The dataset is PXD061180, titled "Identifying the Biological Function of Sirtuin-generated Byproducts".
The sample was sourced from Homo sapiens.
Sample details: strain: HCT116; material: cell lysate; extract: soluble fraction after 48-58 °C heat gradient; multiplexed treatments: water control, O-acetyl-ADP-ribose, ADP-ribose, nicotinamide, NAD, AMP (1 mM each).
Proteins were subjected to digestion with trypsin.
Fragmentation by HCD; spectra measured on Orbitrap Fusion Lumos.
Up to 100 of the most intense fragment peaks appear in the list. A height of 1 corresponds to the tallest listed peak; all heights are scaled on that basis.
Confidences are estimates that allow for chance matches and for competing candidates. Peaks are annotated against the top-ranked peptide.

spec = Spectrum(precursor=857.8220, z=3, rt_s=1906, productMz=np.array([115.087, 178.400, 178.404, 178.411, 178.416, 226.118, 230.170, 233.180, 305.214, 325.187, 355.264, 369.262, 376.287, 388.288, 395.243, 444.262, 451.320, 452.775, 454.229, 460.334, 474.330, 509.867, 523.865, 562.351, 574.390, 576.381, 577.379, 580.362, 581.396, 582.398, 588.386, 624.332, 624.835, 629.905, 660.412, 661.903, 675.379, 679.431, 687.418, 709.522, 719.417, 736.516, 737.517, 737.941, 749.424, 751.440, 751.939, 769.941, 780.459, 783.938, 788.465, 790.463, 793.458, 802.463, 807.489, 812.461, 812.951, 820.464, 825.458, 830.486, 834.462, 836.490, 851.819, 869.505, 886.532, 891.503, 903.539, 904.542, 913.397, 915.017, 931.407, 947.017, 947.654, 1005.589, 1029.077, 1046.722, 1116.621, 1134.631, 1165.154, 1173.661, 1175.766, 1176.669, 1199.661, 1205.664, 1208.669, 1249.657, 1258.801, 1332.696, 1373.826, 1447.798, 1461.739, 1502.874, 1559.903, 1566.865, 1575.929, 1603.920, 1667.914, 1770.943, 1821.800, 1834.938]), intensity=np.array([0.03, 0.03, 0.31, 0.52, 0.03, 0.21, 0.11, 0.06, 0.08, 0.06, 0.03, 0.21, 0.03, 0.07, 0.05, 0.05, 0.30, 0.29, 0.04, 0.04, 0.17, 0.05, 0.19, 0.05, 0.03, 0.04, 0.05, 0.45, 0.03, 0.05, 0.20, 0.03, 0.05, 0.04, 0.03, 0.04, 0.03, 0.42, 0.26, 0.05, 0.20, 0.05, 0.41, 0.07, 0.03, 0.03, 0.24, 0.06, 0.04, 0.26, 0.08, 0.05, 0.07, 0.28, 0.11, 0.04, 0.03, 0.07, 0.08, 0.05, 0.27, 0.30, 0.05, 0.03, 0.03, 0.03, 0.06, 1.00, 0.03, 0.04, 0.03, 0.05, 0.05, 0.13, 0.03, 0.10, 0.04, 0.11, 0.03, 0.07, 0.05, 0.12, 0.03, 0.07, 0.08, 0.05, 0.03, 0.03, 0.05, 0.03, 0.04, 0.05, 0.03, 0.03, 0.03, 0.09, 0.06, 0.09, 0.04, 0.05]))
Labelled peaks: 451.320: y1; 580.362: y2; 679.431: y3; 807.489: y4; 904.542: y5; 452.775: y5++; 1005.589: y6; 1134.631: y7; 1249.657: y8; 1834.938: y13; 737.517: b1; 369.262: b1++; 947.654: b3; 474.330: b3++; 1046.722: b4; 523.865: b4++; 1175.766: b5; 588.386: b5++; 661.903: b6++; 719.417: b7++; 1566.865: b8; 783.938: b8++; 1667.914: b9; 834.462: b9++; 947.017: b11++; 562.351: y2-H2O; 790.463: y4-NH3; 395.243: y4-H2O++; 886.532: y5-H2O; 444.262: y5-NH3++; 1116.621: y7-H2O; 1332.696: y9-CH4SO; 1461.739: y10-CH4SO; 1770.943: y13-CH4SO; 1258.801: b6-CH4SO; 1373.826: b7-CH4SO; 1502.874: b8-CH4SO; 1603.920: b9-CH4SO; 825.458: b9-H2O++; 709.522: a1; 836.490: precursor-CH4SO+++; 851.819: precursor-H2O+++; 226.118: int PQ; 325.187: int PQV; 454.229: int PQVE; 305.214: whole tag
Putative peptide: [TMTpro]-K[TMTpro]PLVEM[Oxidation]DETPQVEK[TMTpro]
Estimated probability: 0.99
PTMs: a TMTpro tag on the N-terminus, a TMTpro tag on K1, oxidation on M6 and a TMTpro tag on K14; Share of listed intensity explained: 64%; Bonds covered: 12 of 13; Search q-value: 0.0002; Protein's organism: Homo sapiens; Neutral mass: 2570.444 Da